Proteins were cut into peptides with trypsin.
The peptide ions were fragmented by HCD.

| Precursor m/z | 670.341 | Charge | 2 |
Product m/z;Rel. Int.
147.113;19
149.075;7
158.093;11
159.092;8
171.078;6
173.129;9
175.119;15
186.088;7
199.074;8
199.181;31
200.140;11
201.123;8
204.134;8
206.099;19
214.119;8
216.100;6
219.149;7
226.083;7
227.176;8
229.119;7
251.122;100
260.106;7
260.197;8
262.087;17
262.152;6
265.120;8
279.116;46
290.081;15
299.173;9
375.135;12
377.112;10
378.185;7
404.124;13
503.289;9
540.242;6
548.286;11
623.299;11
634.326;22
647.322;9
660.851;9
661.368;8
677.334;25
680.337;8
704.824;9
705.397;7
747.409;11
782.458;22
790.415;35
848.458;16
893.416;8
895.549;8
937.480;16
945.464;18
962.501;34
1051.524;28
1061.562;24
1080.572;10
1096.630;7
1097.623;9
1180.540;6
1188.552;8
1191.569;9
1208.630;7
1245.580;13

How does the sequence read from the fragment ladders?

Precursor m/z = 670.341, charge = 2+, neutral mass = 1338.667 Da.

Starting from water plus a proton (19.018), the y series reads from the C-terminus:
y1 147.113: +128.095 = K
y2 260.197: +113.084 = L/I
y4 503.289: +243.092 = a gap consistent with D + Q, or E + N, or G + W
y5 634.326: +131.037 = M
y6 747.409: +113.083 = L/I
y7 848.458: +101.049 = T
y8 962.501: +114.043 = N
y9 1061.562: +99.061 = V
y10 1208.630: +147.068 = F
Final y -> MH+: 131.04 = M

Starting from a proton (1.007), the b series reads from the N-terminus:
b2 279.116: +278.109 = a gap consistent with D + Y, or F + M
b3 378.185: +99.069 = V

That gives MFVNTLM[gap 243.092]LK; these steps do not settle the rest. Any L could be I.

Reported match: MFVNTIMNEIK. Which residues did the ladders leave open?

243.092 Da is NE, whose residues add up to 243.086.
The whole peptide comes to 1338.668 Da, against 1338.667 measured.

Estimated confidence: 99%
Fragment annotation: 147.113 (y1+), 260.197 (y2+), 503.289 (y4+), 634.326 (y5+), 747.409 (y6+), 848.458 (y7+), 962.501 (y8+), 1061.562 (y9+), 1208.630 (y10+), 279.116 (b2+), 378.185 (b3+), 945.464 (y8-NH3+), 251.122 (a2+), 375.135 (MNE internal)
Further peaks fit a co-eluting peptide: C[+57.0215]ENFIEEMIR [z=2] - 175.119 (y1+), 290.081 (b2+), 404.124 (b3+), 548.286 (y4+), 677.334 (y5+), 790.415 (y6+), 937.480 (y7+), 1051.524 (y8+)